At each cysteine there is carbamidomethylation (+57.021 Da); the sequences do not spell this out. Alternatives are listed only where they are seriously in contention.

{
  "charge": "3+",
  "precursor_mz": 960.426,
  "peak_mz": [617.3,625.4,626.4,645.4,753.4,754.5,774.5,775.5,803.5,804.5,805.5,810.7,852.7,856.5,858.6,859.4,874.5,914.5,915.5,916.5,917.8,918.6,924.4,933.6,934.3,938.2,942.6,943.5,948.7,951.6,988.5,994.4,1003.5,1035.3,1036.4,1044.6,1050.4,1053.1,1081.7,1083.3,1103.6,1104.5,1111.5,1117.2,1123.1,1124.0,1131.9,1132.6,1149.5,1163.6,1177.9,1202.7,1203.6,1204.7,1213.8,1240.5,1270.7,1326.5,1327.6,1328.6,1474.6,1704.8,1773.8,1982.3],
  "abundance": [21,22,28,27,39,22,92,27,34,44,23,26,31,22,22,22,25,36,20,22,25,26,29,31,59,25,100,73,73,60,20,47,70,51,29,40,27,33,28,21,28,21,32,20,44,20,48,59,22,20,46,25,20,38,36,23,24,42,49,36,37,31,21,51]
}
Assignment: INLLYGTVCEYCTEQTCPTMSGGPK (fairly high)
Elemental formula: C121H191N31O42S4 | Bond coverage: 8 of 24 | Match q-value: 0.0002
Interpreted peaks:
ion	m/z
b5	617.3
y8	774.5
b8-H2O	856.5
y15++ or b14++	858.6
b8	874.5
y9	934.3
y17++	1003.5
y10	1035.3
y10 isotope	1036.4
y18++	1053.1
y19++	1103.6
y20++	1131.9
b10 or y11	1163.6
y21++	1213.8
b11 or y23++	1326.5

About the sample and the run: Derived from Magallana gigas. The sample: material: gill mitochondria; extract: phosphoprotein-enriched mitochondrial proteins. Peptides were generated by digestion with trypsin. Fragment tolerance: 0.5 m/z.